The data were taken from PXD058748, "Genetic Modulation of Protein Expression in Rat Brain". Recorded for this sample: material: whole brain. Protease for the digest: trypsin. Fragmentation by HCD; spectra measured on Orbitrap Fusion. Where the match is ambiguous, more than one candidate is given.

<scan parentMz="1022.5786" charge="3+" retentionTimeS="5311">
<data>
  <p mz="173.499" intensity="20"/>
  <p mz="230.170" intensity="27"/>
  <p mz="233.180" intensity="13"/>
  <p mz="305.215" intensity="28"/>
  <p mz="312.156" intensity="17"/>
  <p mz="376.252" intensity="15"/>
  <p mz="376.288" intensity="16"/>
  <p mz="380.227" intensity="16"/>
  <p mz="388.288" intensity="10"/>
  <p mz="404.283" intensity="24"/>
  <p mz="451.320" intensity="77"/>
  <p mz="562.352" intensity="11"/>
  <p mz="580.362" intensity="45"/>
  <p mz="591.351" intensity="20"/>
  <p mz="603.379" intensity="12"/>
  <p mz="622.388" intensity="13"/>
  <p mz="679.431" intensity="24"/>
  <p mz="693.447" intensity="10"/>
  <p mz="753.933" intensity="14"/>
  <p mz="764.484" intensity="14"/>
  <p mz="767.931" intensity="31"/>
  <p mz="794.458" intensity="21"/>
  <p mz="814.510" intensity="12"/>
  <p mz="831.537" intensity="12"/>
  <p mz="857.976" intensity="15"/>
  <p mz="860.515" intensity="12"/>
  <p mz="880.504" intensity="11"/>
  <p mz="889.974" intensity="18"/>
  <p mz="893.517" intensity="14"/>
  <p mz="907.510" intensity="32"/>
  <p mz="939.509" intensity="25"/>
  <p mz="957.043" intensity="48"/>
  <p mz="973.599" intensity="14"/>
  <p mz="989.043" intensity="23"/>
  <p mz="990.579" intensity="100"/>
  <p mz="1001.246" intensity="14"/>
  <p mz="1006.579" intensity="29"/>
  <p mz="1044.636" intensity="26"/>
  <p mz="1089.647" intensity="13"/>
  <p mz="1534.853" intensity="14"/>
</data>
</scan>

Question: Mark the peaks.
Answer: 451.32 = y_1 | 580.36 = y_2 | 679.43 = y_3 | 794.46 = y_4 | 990.58 = y_6 | 1089.65 = y_7 | 404.28 = b_1 | 562.35 = b_3 | 831.54 = b_5 | 1534.85 = b_12 | 767.93 = b_12 2+ | 889.97 = b_14 2+ | 939.51 = b_15 2+ | 989.04 = b_16 2+ | 814.51 = b_5-NH3 | 376.29 = a_1 | 1001.25 = p-CH4SO 3+ | 312.16 = internal PVD | 305.22 = whole tag

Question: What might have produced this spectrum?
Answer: (+304.21)-VGTLRPPEGPPEPM(+15.99)VVVPVDVEK(+304.21) [99%]